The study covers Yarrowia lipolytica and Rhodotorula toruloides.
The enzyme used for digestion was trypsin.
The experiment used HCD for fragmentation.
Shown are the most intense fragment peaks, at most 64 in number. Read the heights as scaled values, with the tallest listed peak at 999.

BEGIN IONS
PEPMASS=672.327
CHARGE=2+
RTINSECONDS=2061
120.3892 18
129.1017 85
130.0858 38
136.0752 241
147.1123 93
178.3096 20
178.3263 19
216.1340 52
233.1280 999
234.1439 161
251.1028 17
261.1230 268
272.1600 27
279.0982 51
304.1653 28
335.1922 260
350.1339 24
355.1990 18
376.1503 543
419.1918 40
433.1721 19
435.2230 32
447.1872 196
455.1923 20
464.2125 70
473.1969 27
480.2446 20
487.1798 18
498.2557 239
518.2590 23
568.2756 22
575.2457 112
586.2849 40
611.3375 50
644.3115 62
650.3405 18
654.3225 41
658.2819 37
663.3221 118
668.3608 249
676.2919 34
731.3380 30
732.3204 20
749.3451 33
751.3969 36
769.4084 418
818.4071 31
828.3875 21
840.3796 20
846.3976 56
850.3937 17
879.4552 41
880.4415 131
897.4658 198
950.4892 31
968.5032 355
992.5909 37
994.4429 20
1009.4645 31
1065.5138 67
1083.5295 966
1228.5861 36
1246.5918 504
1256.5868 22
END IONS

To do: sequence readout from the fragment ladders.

Precursor: m/z 672.327; charge: 2+; neutral mass: 1342.639 Da.

y ions read from the C-terminal end; the starting point is water plus a proton (19.018):
y1 147.1123: +128.0945 = K
y2 234.1439: +87.0316 = S
y3 335.1922: +101.0483 = T
y4 498.2557: +163.0635 = Y
y5 611.3375: +113.0818 = L/I
y6 668.3608: +57.0233 = G
y7 769.4084: +101.0476 = T
y8 897.4658: +128.0574 = Q
y9 968.5032: +71.0374 = A
y10 1083.5295: +115.0263 = D
y11 1246.5918: +163.0623 = Y
What remains between the final y ion and the whole peptide (MH+)? 97.05 = P

The b ions, taken from the N-terminus, build up from a proton (1.007):
b2 261.1230: +260.1157 = a gap (could be L/I + M(+15.99), or P + Y, in either order)
b3 376.1503: +115.0273 = D
b4 447.1872: +71.0369 = A
b5 575.2457: +128.0585 = Q
b6 676.2919: +101.0462 = T
b8 846.3976: +170.1057 = a gap (could be A + V, or G + L/I, in either order)
b9 1009.4645: +163.0669 = Y
Between the last b ion and the whole peptide (MH+ - H2O): 316.17 = a gap, left open

PYDAQTGLYTSK matches; calculated mass 1342.640 Da. The steps do not tell L from I, so the letters chosen there are not shown by the ladders.

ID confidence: secure, 99%
Interpreted peaks: 129.1017 is y1-H2O+, 130.0858 is y1-NH3+, 136.0752 is imm Y, 147.1123 is y1+, 216.1340 is y2-H2O+, 233.1280 is a2+, 234.1439 is y2+, 251.1028 is internal YD-CO, 261.1230 is b2+, 272.1600 is internal TGL, 279.0982 is internal YD, 335.1922 is y3+, 350.1339 is internal YDA, 376.1503 is b3+, 419.1918 is a4+, 435.2230 is internal TGLY, 447.1872 is b4+, 480.2446 is y4-H2O+, 498.2557 is y4+, 575.2457 is b5+, 611.3375 is y5+, 658.2819 is b6-H2O+, 663.3221 is parent-H2O++, 668.3608 is y6+, 676.2919 is b6+, 751.3969 is y7-H2O+, 769.4084 is y7+, 818.4071 is a8+, 828.3875 is b8-H2O+, 846.3976 is b8+, 879.4552 is y8-H2O+, 880.4415 is y8-NH3+, 897.4658 is y8+, 950.4892 is y9-H2O+, 968.5032 is y9+, 1009.4645 is b9+, 1065.5138 is y10-H2O+, 1083.5295 is y10+, 1228.5861 is y11-H2O+, 1246.5918 is y11+